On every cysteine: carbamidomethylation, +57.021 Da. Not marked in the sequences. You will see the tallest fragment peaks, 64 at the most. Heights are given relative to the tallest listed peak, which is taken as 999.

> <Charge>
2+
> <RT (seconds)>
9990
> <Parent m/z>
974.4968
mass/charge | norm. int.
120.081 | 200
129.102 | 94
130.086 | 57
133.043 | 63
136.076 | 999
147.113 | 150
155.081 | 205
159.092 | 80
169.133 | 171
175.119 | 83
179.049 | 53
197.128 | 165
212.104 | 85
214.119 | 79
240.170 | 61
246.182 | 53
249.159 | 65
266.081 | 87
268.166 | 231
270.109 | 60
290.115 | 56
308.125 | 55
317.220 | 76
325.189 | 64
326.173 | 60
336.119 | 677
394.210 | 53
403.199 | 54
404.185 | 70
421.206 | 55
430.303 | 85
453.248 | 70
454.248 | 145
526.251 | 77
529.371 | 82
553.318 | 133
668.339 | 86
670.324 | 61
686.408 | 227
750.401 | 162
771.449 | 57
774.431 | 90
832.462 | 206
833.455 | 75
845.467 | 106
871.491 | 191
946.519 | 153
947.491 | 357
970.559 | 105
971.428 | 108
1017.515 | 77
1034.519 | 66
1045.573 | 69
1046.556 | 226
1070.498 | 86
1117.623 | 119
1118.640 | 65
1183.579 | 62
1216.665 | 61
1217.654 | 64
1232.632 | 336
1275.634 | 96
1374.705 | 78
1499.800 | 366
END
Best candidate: GDYIPGIWVDGMDVLAVK
Match confidence: confident, 99%
Calculated mass: 1946.9812 Da
Error: -1.1 ppm
Explained intensity: 56%
Bond coverage: 11 of 17
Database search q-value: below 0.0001
Peak annotations: y1 = 147.113, y2 = 246.182, y3 = 317.220, y4 = 430.303, y5 = 529.371, y8 = 832.462, y9 = 947.491, y10 = 1046.556, y11 = 1232.632, y14 = 1499.800, y14²⁺ = 750.401, b3 = 336.119, y1-H2O = 129.102, y1-NH3 = 130.086, a3 = 308.125, int. PG = 155.081, int. IPG = 268.166, int. PGIW = 454.248, int. PGIWV = 553.318, int. PGIWVD = 668.339, immonium Y = 136.076, immonium W = 159.092

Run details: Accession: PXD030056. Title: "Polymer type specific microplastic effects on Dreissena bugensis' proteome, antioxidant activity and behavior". Sampled organism(s): Dreissena rostriformis bugensis. Sample details: material: digestive gland. The protease used was trypsin. The instrument used was Q Exactive HF-X.